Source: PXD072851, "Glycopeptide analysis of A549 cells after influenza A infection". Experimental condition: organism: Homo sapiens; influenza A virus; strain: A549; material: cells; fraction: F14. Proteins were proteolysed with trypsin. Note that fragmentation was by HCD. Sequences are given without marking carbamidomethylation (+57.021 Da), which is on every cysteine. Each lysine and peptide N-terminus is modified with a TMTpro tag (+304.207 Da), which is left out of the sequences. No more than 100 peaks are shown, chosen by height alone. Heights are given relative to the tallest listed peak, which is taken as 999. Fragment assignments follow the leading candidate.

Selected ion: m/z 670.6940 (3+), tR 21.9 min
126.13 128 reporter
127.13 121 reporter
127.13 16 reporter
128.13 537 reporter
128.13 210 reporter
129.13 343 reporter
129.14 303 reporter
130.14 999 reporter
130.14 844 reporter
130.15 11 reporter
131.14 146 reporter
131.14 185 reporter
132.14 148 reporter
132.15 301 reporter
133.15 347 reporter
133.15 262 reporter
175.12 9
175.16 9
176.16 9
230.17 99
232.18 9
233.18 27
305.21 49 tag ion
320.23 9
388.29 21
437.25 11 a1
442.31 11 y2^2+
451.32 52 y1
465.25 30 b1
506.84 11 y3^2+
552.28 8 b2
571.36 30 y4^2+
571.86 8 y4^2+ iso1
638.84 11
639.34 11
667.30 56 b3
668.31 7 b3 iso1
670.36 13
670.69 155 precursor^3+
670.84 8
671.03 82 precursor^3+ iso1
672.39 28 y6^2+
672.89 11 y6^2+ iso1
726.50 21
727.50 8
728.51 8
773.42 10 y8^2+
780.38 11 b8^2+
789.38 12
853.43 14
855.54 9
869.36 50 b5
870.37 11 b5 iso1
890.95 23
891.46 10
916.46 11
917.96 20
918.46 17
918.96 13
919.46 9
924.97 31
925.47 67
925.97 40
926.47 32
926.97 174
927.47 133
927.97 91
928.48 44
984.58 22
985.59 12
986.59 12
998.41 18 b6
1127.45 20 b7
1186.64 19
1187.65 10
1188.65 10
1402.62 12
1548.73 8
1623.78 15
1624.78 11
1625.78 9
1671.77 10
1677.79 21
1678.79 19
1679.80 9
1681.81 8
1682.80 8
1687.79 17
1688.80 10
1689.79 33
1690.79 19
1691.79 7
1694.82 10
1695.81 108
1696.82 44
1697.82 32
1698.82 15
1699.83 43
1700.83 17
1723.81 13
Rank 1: CSDSDEEKK (confidence 99%)
Modified residues: only the fixed ones; Chemical formula: C65[13C]21H143N15[15N]6O30S; Precursor error: +2.2 ppm; Explained intensity: 78%; Cleavages seen: 7 of 8; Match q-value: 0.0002; Source protein: Clathrin interactor 1 (CLINT1, Q14677); Residues: 231-239; Organism: Homo sapiens; Neutral mass: 2009.060 Da